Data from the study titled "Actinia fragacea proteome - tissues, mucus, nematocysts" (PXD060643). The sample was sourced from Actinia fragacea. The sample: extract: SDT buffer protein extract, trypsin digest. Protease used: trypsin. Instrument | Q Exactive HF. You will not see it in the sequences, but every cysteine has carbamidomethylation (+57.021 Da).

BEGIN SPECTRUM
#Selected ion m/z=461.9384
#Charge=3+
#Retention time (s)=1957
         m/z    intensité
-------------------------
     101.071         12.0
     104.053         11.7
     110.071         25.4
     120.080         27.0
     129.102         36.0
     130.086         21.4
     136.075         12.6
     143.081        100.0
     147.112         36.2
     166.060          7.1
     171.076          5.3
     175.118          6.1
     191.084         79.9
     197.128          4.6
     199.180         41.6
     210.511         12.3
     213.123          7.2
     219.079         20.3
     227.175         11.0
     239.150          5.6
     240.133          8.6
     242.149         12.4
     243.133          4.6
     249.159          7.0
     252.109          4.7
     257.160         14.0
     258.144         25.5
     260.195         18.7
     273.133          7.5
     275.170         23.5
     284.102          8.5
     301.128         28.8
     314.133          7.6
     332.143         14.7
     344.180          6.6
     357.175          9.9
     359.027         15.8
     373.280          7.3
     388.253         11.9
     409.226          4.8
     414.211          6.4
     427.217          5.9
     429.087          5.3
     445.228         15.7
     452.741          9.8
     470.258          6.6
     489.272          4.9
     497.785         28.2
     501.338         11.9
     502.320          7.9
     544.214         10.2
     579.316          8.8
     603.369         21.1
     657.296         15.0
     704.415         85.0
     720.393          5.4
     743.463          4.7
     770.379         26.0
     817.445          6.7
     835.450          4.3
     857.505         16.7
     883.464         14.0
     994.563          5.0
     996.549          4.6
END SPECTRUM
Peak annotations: 147.112 = y(1), 275.170 = y(2), 388.253 = y(3), 501.338 = y(4), 743.463 = y(6), 857.505 = y(7), 994.563 = y(8), 497.785 = y(8)^2, 579.316 = y(9)^2, 227.175 = b(2), 770.379 = b(6), 883.464 = b(7), 996.549 = b(8), 129.102 = y(1)-H2O, 130.086 = y(1)-NH3, 257.160 = y(2)-H2O, 258.144 = y(2)-NH3, 489.272 = y(8)-NH3^2, 199.180 = a(2), 357.175 = internal NEI, 414.211 = internal IYH, 470.258 = internal NEIL, 544.214 = internal YHNE, 101.071 = immonium Q, 110.071 = immonium H, 136.075 = immonium Y
Assignment: IIYHNEILIQK - high
PTMs: none
Error: +0.9 ppm
Share of listed intensity explained: 41%
Bonds covered: 9 of 10
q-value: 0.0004
From protein: ZP domain-containing protein-like isoform X1 (LOC116301747, A0A6P8IIX6)
Location: 391-401
Termini: one end was not made by the enzyme